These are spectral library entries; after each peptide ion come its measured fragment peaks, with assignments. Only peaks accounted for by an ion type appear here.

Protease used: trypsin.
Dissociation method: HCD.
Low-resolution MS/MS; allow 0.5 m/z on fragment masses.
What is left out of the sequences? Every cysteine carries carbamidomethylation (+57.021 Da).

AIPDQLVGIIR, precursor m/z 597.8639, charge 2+
157.2 64 a2
175.2 19 y1
185.2 33 b2
379.3 15 b4-H2O
397.4 14 b4
458.4 65 y4
506.0 76 y9(2+)
525.4 22 b5
557.5 45 y5
562.3 8 y10(2+)
670.6 44 y6
671.6 22 y6 isotope
781.7 9 y7-NH3
798.7 41 y7
799.6 7 y7 isotope
879.6 11 a9
896.6 12 y8-NH3
913.7 47 y8
914.6 20 y8 isotope
1010.8 100 y9
1011.8 27 y9 isotope
P(correct): 0.99